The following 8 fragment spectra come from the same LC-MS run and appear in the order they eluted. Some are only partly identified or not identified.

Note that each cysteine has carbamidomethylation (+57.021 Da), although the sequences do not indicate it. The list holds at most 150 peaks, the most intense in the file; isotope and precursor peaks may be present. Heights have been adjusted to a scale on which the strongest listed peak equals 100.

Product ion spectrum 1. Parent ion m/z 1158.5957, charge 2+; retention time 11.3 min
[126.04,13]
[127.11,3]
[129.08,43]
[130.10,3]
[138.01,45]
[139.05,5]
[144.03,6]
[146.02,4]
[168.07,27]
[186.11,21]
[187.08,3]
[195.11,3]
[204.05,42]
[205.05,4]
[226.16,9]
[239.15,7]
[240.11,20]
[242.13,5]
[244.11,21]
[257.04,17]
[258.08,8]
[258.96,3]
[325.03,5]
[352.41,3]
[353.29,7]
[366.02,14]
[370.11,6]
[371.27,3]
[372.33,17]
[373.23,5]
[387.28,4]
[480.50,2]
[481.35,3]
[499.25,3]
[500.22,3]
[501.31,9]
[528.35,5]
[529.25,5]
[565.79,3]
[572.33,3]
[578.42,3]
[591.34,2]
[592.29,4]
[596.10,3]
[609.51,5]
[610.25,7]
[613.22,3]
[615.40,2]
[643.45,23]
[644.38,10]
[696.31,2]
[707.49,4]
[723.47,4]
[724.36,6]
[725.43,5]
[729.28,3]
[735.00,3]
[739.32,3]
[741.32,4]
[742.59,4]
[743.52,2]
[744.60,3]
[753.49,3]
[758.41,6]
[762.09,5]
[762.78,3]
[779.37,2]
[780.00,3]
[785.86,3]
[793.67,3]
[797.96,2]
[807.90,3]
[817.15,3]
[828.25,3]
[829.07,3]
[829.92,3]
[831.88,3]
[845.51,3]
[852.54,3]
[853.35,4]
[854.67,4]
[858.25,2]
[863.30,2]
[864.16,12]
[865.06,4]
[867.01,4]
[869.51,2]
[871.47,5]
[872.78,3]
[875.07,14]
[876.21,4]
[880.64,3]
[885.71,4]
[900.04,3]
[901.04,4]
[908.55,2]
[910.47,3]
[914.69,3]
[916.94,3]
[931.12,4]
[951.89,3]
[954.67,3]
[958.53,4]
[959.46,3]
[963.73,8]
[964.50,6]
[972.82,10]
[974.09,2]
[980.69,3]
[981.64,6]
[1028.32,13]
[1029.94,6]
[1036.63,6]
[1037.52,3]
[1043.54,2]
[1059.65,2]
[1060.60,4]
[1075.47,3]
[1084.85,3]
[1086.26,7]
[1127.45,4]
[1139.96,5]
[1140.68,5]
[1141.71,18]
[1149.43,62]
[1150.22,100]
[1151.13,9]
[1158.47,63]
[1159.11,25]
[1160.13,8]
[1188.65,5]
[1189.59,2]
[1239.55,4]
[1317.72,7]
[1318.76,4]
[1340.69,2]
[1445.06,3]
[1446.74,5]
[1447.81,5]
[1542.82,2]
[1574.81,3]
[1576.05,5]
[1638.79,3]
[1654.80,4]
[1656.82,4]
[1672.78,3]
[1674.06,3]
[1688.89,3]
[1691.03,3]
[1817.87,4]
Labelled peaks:
- y2, 244.11
- y3, 372.33
- y4, 501.31
- y5, 572.33
- y6, 643.45
- y7, 758.41
- y8, 871.47
- y9, 958.53
- y10, 1059.65
- y11, 1188.65
- y12, 1317.72
- y13, 1446.74
- y14, 1574.81
- y15, 1688.89
- y16, 1817.87
- b2, 257.04
- b3, 370.11
- b7, 869.51
- b9, 1127.45
- b14, 1672.78
- b17²⁺, 972.82
- y1-H2O, 129.08
- y2-H2O, 226.16
- b2-H2O, 239.15
- b2-NH3, 240.11
- b3-NH3, 353.29
- b4-NH3, 481.35
- b5-NH3, 610.25
- b6-H2O, 723.47
- b6-NH3, 724.36
- b7-NH3, 852.54
- b8-NH3, 981.64
- b10-NH3, 1239.55
- b11-NH3, 1340.69
- b14-H2O, 1654.80
- precursor-H2O²⁺, 1149.43
- y3 13C, 373.23
- y6 13C, 644.38
- y9 13C, 959.46
- y11 13C, 1189.59
- y12 13C, 1318.76
- y13 13C, 1447.81
Putative IDs: {"QQIKENKEEETSIDAAEKPK selected as M+1": "99%"}
Elemental formula: C97H163N27O38
Order not fixed by the main ion series: P19-K20

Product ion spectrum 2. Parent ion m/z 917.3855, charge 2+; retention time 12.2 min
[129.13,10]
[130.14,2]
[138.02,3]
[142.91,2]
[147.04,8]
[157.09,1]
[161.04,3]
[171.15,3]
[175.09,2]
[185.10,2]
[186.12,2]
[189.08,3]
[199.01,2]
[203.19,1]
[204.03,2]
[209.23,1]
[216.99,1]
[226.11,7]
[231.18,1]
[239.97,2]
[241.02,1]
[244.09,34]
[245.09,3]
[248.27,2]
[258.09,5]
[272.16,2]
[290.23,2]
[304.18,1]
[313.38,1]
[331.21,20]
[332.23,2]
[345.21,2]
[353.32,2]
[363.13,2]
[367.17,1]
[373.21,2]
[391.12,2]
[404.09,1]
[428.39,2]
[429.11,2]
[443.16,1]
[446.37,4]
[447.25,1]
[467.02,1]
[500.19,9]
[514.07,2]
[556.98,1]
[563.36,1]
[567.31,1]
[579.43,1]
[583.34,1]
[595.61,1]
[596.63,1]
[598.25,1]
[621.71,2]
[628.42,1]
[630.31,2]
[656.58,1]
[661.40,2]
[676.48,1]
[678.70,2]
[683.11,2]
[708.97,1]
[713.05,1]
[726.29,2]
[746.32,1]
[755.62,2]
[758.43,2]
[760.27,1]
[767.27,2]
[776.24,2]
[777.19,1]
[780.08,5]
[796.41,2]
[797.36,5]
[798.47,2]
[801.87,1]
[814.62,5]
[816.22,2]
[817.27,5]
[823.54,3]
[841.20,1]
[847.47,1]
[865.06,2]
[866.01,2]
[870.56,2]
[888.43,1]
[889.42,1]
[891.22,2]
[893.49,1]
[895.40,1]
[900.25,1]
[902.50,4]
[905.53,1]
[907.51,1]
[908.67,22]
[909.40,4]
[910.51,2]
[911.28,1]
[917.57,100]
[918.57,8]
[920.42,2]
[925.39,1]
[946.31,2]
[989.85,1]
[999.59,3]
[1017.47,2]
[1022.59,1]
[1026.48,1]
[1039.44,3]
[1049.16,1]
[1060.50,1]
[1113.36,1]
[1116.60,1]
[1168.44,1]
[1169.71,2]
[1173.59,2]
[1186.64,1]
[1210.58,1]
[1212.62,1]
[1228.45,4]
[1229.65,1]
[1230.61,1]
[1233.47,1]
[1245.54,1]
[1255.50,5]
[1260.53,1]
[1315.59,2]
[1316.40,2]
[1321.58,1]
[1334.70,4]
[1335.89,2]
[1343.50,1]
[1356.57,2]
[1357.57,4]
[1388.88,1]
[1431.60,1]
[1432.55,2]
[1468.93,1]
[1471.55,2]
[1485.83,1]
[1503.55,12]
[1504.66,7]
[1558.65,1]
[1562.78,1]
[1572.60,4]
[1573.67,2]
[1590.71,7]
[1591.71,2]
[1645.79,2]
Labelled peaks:
- y1, 147.04
- y2, 244.09
- y3, 331.21
- y4, 446.37
- y6, 661.40
- y8, 888.43
- y9, 1017.47
- y10, 1168.44
- y11, 1255.50
- y12, 1356.57
- y13, 1471.55
- y14, 1558.65
- y14²⁺, 780.08
- y15²⁺, 823.54
- b2, 189.08
- b4, 363.13
- b8, 817.27
- b9, 946.31
- b11, 1173.59
- b12, 1260.53
- b14, 1503.55
- b15, 1590.71
- y1-H2O, 129.13
- y2-H2O, 226.11
- y9-H2O²⁺, 500.19
- b2-H2O, 171.15
- b3-H2O, 258.09
- b4-H2O, 345.21
- b15-H2O, 1572.60
- a2, 161.04
- precursor-H2O²⁺, 908.67
- y4 13C, 447.25
- y8 13C, 889.42
- b14 13C, 1504.66
- b15-H2O 13C, 1573.67
- b15 13C, 1591.71
Putative IDs: {"STSSDTSEELNSQDSPK plus a sodium ion in place of a proton (+21.982 Da), site not determined": "90%"}

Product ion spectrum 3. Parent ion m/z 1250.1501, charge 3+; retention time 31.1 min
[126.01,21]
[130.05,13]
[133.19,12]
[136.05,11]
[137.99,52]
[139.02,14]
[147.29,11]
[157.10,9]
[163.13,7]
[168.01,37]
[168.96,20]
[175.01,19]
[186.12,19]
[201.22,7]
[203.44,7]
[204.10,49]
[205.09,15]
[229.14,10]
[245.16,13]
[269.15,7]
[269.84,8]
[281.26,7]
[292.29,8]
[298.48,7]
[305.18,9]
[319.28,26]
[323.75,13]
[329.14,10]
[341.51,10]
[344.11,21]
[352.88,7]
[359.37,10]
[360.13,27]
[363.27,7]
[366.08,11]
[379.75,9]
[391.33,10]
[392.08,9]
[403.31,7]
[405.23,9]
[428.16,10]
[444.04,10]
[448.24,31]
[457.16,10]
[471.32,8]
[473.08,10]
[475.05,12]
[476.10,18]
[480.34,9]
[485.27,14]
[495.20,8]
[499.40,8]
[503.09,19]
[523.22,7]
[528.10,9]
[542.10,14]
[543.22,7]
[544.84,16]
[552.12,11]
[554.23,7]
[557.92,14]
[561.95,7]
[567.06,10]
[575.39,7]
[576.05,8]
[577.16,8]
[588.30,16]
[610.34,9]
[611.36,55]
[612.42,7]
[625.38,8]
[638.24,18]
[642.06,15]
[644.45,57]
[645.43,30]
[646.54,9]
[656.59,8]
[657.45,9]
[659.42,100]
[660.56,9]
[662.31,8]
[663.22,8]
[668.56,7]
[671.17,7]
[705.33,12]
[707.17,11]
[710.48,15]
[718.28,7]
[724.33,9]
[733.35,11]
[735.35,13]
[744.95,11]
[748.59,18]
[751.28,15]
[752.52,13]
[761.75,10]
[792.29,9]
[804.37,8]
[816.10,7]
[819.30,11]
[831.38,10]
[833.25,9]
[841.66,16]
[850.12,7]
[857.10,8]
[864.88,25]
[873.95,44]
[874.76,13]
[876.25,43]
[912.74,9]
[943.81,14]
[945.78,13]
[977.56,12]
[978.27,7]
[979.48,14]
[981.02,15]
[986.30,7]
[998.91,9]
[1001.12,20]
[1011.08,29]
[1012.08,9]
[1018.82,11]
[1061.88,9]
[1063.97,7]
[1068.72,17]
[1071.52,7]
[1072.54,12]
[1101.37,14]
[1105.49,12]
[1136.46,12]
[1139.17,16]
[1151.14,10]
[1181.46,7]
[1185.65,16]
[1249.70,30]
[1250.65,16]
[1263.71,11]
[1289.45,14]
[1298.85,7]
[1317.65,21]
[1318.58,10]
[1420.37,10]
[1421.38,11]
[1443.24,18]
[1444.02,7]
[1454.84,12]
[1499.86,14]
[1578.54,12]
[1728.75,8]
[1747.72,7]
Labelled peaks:
- y1, 175.01
- y3, 319.28
- y4, 448.24
- y5, 611.36
- y7, 876.25
- y8, 977.56
- y9, 1105.49
- y11, 1317.65
- y11²⁺, 659.42
- y13, 1578.54
- y15²⁺, 873.95
- y17²⁺, 1011.08
- y18²⁺, 1068.72
- y22²⁺, 1298.85
- y24²⁺, 1443.24
- y25²⁺, 1499.86
- b2, 229.14
- b3, 344.11
- b4, 473.08
- b5, 588.30
- b6, 751.28
- y1-H2O, 157.10
- y2-NH3, 245.16
- b6-H2O, 733.35
- a2, 201.22
- b14 or y15-H2O, 1728.75
- imm(Y), 136.05
- y5 13C, 612.42
- y11 13C, 1318.58
Putative IDs: {"LDDEDYLCEDGCQN(+0.98)NCPACTPDQTQHYEGSR": "70%", "LDDEDYLCEDGCQNN(+0.98)CPACTPDQTQHYEGSR": "20%"}
Positional isomers that this scan does not fully resolve.
Protein match: Fc gamma binding protein (FCGBP, A0A8D1ZJ65)

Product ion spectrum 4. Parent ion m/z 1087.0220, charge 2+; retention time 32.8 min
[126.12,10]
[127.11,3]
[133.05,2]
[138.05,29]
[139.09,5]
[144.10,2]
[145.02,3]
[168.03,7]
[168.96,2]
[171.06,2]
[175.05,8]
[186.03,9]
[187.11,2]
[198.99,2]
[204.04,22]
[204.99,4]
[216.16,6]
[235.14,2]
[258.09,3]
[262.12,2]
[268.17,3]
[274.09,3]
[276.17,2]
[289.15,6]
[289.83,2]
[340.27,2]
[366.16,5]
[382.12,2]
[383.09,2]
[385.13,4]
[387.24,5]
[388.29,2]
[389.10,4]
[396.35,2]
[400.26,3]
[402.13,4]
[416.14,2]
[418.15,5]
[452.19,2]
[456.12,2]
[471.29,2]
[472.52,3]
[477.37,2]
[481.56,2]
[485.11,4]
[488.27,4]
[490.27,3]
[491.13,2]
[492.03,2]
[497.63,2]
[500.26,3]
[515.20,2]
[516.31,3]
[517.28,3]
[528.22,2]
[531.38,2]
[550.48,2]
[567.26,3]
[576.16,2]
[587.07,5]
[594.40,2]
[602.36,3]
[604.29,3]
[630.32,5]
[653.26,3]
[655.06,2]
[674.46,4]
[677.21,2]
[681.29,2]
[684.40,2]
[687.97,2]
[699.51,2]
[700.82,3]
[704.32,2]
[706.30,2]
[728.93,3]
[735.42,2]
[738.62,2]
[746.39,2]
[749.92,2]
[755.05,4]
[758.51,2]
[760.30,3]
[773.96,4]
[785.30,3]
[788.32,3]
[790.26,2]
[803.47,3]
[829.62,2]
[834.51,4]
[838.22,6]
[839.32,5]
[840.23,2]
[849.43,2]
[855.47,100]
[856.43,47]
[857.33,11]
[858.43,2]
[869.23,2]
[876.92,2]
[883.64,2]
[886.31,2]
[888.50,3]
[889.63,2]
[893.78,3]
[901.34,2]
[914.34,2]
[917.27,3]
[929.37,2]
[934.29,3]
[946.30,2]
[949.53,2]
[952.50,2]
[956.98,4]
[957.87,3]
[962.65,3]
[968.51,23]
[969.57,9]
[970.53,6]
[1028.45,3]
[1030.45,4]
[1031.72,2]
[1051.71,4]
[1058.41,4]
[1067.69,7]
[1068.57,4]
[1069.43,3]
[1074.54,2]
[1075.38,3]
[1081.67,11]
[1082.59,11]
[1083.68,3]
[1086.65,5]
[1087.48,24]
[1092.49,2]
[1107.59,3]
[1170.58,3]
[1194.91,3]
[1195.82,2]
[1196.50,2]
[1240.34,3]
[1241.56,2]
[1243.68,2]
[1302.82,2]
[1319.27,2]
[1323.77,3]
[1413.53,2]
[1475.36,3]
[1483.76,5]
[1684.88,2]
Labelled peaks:
- y1, 175.05
- y2, 289.15
- y4, 516.31
- y5, 630.32
- y7, 855.47
- y8, 968.51
- y9, 1081.67
- y14, 1684.88
- b2, 216.16
- b4, 418.15
- b6, 604.29
- b2-NH3, 198.99
- b10-NH3, 1075.38
- a6, 576.16
- y7 13C, 856.43
- y8 13C, 969.57
Putative IDs: {"NTSDAN(+0.98)SCQIIIPQNQVNR": "95%"}
Elemental formula: C87H145N29O34S
Order not fixed by the main ion series: N1-T2, S3-D4, S7-I10, P13-Q14, Q16-V17

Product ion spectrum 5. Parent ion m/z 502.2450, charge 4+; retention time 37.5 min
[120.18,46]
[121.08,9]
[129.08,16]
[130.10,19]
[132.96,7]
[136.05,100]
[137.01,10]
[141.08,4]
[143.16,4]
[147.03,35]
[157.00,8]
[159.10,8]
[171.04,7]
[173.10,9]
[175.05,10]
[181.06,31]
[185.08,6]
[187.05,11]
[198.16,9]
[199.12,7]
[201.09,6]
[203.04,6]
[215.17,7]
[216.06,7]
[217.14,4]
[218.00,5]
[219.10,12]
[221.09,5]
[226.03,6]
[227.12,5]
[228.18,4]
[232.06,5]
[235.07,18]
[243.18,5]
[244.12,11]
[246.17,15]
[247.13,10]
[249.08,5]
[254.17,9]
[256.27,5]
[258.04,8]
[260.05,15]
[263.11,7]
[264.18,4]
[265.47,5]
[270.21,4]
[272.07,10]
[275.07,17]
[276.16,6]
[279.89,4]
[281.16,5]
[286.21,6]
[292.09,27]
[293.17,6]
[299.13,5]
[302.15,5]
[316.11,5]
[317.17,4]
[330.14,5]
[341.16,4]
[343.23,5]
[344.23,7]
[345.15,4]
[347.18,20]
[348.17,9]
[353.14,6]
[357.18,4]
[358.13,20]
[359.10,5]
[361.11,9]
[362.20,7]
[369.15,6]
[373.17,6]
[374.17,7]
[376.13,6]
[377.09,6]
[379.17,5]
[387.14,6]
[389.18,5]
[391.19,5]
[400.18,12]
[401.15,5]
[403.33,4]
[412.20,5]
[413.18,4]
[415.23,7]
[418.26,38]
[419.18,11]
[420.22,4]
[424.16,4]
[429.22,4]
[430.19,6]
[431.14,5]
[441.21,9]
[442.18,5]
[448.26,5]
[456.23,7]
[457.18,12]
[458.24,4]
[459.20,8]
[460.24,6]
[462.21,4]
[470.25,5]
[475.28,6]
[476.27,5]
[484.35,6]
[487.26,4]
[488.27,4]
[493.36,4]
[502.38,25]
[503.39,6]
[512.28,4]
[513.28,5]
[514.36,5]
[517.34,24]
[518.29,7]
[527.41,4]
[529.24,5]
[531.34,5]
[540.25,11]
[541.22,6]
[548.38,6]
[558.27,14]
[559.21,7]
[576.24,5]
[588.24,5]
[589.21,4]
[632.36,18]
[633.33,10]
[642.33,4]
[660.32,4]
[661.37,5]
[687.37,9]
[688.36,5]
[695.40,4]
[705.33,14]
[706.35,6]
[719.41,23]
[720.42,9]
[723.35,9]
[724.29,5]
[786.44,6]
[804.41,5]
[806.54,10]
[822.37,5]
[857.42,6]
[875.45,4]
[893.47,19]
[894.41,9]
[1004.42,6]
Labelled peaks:
- y1, 147.03
- y2, 246.17
- y3, 347.18
- y4, 418.26
- y5, 517.34
- y6, 632.36
- y7, 719.41
- y8, 806.54
- y9, 893.47
- b2, 260.05
- b4, 374.17
- b5, 475.28
- b6, 576.24
- b7, 723.35
- b8, 822.37
- y1-H2O, 129.08
- y1-NH3, 130.10
- b5-H2O, 457.18
- b6-H2O, 558.27
- b7-H2O, 705.33
- a2, 232.06
- imm(F), 120.18
- imm(Y), 136.05
- y4 13C, 419.18
- b5-H2O 13C, 458.24
- y5 13C, 518.29
- b7-H2O 13C, 706.35
- y7 13C, 720.42
- b7 13C, 724.29
- y9 13C, 894.41
Putative IDs: {"VCGGTTFVYQSSSN(+0.98)VATVK": "98%"}
Elemental formula: C86H136N22O31S
Order not fixed by the main ion series: V1-C2, Y9-Q10

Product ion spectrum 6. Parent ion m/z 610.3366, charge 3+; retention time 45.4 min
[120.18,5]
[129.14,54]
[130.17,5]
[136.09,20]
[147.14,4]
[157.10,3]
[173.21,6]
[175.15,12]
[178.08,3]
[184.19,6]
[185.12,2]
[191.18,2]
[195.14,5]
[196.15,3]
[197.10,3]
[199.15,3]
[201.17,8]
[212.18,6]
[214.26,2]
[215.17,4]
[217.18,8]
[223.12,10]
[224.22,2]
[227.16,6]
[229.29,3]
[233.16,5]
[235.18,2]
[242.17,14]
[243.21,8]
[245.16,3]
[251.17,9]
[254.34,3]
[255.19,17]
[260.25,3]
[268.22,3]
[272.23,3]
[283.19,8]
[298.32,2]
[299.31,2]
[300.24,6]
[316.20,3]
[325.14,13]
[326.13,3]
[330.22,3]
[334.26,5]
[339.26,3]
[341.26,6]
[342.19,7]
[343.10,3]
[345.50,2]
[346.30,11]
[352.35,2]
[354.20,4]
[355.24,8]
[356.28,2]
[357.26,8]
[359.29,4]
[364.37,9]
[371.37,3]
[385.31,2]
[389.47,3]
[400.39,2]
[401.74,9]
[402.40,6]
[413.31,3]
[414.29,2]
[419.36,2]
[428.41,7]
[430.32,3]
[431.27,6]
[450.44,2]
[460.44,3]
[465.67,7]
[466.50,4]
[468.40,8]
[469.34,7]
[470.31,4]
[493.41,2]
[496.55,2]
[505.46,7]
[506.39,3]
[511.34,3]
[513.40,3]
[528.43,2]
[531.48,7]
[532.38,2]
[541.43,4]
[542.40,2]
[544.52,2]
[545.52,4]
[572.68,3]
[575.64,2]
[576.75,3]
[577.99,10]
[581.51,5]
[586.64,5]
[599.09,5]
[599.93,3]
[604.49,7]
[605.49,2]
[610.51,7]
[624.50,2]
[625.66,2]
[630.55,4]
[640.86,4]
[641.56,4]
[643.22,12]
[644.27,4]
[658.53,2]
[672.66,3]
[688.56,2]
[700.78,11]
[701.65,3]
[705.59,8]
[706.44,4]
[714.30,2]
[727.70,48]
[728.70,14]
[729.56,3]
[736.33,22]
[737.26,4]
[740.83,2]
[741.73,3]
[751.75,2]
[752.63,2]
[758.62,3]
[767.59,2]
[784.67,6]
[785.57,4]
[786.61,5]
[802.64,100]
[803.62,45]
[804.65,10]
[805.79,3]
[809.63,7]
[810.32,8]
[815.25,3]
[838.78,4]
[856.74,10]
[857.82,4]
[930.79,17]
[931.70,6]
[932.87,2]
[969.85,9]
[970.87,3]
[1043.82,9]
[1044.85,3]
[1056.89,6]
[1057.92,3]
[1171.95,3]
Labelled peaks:
- y1, 175.15
- y6, 705.59
- y7, 802.64
- y8, 930.79
- y9, 1043.82
- y11²⁺, 643.22
- y12²⁺, 700.78
- y13²⁺, 736.33
- b3, 359.29
- b4, 430.32
- b5, 545.52
- b6, 658.53
- b7, 786.61
- imm(F), 120.18
- y6 13C, 706.44
- y7 13C, 803.62
- y8 13C, 931.70
- y9 13C, 1044.85
Putative IDs: {"NPFAN(+0.98)IQLKPTVTNDR": "80%", "NPFANIQ(+0.98)LKPTVTNDR": "10%"}

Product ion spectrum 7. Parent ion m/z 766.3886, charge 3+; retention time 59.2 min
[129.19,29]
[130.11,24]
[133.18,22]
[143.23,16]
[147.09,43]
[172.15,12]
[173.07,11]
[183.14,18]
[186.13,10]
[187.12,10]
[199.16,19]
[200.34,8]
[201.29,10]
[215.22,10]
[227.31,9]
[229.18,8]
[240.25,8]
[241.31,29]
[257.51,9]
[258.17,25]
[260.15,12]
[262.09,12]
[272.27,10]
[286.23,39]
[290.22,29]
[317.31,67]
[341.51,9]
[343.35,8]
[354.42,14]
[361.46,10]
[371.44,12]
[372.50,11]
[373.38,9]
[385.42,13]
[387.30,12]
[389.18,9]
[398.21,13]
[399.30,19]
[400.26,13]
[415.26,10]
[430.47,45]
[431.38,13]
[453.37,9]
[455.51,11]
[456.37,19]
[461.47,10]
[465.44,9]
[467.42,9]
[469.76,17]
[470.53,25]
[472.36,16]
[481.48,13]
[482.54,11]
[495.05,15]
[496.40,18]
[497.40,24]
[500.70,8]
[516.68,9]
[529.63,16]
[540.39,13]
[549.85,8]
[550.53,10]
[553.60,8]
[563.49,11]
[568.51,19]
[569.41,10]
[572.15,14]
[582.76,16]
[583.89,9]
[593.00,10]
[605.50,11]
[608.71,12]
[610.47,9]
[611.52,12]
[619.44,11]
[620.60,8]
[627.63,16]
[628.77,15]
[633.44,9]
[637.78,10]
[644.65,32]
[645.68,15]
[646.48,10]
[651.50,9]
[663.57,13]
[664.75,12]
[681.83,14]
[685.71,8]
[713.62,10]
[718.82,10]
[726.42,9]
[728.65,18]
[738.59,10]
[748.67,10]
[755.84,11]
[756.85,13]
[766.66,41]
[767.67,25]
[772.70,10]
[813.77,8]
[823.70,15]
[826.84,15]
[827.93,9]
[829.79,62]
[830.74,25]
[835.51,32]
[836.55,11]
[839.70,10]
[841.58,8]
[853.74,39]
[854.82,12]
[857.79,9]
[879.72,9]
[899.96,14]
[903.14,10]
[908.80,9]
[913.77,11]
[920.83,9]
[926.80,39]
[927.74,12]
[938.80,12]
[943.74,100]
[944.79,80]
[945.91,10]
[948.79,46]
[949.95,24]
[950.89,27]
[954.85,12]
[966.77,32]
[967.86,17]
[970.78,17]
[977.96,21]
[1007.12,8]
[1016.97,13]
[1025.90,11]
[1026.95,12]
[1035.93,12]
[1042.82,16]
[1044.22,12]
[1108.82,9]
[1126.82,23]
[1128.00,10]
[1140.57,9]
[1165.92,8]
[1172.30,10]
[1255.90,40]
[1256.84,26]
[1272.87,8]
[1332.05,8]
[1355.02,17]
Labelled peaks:
- y1, 147.09
- y3, 317.31
- y4, 430.47
- y5, 529.63
- y6, 644.65
- y7, 772.70
- y8, 829.79
- y9, 943.74
- y10, 1042.82
- b3, 286.23
- b4, 399.30
- b8, 853.74
- b9, 966.77
- b10, 1126.82
- b11, 1255.90
- b9-H2O, 948.79
- y4 13C, 431.38
- y6 13C, 645.68
- y8 13C, 830.74
- b8 13C, 854.82
- b9-H2O 13C, 949.95
- b9 13C, 967.86
- b10 13C, 1128.00
- b11 13C, 1256.84
Putative IDs: {"N(+0.98)GLLTEHSICEVNGQN(+0.98)VIGLK": "95%"}
Elemental formula: C97H161N27O35S
Protein match: Syndecan binding protein (SDCBP, A0A8D1PT18)
Order not fixed by the main ion series: N1-L3, T5-S8, G19-L20

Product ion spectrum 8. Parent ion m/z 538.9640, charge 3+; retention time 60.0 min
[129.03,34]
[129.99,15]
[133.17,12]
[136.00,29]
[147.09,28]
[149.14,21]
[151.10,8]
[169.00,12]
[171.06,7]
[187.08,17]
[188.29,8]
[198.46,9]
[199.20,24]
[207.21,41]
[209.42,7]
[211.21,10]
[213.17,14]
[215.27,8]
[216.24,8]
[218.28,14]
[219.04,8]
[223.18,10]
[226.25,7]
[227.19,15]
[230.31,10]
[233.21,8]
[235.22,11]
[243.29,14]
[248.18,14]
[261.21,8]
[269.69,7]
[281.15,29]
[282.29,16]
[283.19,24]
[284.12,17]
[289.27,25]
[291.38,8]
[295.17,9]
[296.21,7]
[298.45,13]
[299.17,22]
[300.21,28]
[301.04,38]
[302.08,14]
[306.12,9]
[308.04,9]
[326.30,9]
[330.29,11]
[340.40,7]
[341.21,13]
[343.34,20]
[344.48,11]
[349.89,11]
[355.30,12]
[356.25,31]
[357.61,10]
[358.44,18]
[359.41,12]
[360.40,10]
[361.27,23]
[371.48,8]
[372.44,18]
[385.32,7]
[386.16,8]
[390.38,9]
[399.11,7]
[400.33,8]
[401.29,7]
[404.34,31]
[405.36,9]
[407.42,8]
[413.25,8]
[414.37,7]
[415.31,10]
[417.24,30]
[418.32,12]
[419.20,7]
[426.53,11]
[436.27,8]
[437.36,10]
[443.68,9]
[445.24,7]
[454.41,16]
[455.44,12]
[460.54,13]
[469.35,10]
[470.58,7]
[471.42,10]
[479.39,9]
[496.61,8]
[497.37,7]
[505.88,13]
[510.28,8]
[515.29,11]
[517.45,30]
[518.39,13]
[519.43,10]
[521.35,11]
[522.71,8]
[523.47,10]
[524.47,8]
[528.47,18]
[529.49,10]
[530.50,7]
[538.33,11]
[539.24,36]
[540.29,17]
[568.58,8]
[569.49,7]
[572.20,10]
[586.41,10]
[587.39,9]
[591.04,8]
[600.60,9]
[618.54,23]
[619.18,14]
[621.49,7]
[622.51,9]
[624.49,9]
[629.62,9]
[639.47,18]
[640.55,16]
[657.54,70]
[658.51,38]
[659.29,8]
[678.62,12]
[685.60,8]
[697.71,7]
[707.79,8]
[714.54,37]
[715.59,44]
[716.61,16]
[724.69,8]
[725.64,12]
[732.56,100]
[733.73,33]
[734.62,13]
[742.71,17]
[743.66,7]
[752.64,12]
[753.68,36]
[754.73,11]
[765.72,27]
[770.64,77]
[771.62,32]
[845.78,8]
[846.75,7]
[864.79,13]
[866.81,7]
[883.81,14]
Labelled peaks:
- y2, 218.28
- y3, 289.27
- y4, 404.34
- y5, 517.45
- y6, 618.54
- y7, 732.56
- y12²⁺, 629.62
- b4, 471.42
- b5, 528.47
- b6, 657.54
- b7, 770.64
- b2-H2O, 226.25
- y4 13C, 405.36
- y5 13C, 518.39
- b6 13C, 658.51
- y7 13C, 733.73
- b7 13C, 771.62
Putative IDs: {"KN(+0.98)NLGELINTLN(+0.98)AAK": "65%", "KNN(+0.98)LGELINTLN(+0.98)AAK": "30%"}
Positional isomers that this scan does not fully resolve.

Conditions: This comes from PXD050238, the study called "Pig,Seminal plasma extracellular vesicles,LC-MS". The specimen is from Sus scrofa domesticus. Conditions of this sample: strain: Yorkshire; material: seminal plasma extracellular vesicles; extract: ultracentrifugation-isolated vesicles, urea lysis, FASP trypsin digest. Proteins were digested with trypsin. The fragmentation method was HCD, and the measurements were made on Orbitrap Fusion. MS2 resolution: low (0.5 m/z tolerance).